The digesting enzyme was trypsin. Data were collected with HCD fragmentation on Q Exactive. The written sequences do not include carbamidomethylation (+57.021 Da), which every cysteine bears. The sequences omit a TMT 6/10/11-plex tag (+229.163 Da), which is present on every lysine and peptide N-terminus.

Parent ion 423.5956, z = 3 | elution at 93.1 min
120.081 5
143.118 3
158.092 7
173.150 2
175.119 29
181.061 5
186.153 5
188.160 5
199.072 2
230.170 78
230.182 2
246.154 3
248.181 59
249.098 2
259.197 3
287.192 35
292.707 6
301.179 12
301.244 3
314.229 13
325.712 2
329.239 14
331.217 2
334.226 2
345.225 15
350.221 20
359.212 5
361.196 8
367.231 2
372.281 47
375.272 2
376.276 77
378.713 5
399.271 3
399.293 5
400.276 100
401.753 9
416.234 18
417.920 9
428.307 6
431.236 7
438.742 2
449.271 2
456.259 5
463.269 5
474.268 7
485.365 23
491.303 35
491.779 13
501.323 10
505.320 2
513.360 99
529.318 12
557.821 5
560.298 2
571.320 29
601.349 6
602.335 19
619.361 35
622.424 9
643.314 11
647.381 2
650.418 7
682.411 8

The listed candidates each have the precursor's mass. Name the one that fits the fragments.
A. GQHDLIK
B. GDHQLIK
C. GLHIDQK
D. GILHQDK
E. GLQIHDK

Option D. b and y ions that find a matching peak: 2 for A, 2 for B, 6 for C, 10 for D and 5 for E.

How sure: 99%
Ions assigned: y1 376.276; y2 491.303; y2++ 246.154; y3 619.361; y4++ 378.713; b1 287.192; b2 400.276; b3 513.360; b4 650.418; b4++ 325.712; y3-H2O 601.349; y3-NH3 602.335; y3-H2O++ 301.179; b6-NH3++ 438.742; a1 259.197; a2 372.281; a3 485.365; a4 622.424; precursor-NH3+++ 417.920; intact tag 230.170